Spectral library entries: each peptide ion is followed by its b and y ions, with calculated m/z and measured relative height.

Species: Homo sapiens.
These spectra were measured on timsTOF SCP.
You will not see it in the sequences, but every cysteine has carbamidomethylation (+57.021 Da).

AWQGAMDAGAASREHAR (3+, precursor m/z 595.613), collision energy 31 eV
(258.124,57) "b2"
(383.215,20) "y3"
(386.182,19) "b3"
(443.204,15) "b4"
(449.236,32) "y8^2"
(477.747,13) "y9^2"
(512.258,17) "y4"
(513.265,67) "y10^2"
(570.779,23) "y11^2"
(636.299,62) "y12^2"
(637.291,44) "b13^2"
(645.281,21) "b6"
(671.818,11) "y13^2"
(700.328,74) "y14^2"
(701.812,24) "b14^2"
(764.358,100) "y15^2"
(954.486,5) "y9"
(1025.524,7) "y10"

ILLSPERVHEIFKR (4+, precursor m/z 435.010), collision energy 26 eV
(427.292,42) "b4"
(450.282,60) "y3"
(563.366,46) "y4"
(655.870,92) "y10^2"
(692.409,33) "y5"
(699.386,100) "y11^2"
(755.928,59) "y12^2"
(829.468,23) "y6"

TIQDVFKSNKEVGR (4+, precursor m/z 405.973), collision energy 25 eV
(294.677,75) "y5^2"
(331.209,85) "y3"
(459.262,51) "y8^2"
(460.248,46) "b8^2"
(460.251,100) "y4"
(517.269,29) "b9^2"
(532.796,40) "y9^2"
(582.330,34) "y10^2"
(588.346,56) "y5"
(639.844,50) "y11^2"
(789.421,27) "y7"
(917.516,7) "y8"

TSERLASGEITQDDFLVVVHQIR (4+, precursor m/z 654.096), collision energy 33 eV
(277.164,35) "y4^2"
(376.232,38) "y6^2"
(401.706,56) "b8^2"
(416.262,44) "y3"
(425.767,59) "y7^2"
(466.228,62) "b9^2"
(474.231,38) "b4"
(553.320,100) "y4"
(555.843,40) "y9^2"
(573.293,45) "b11^2"
(587.315,28) "b5"
(613.356,67) "y10^2"
(637.323,40) "b12^2"
(652.389,88) "y5"
(658.352,36) "b6"
(670.870,35) "y11^2"
(694.836,51) "b13^2"
(734.899,67) "y12^2"
(745.384,49) "b7"
(751.457,58) "y6"
(785.423,65) "y13^2"
(802.405,42) "b8"
(841.965,49) "y14^2"
(850.526,56) "y7"
(906.486,21) "y15^2"
(931.448,74) "b9"
(963.610,15) "y8"
(1031.029,16) "b19^2"
(1044.532,23) "b10"
(1145.580,6) "b11"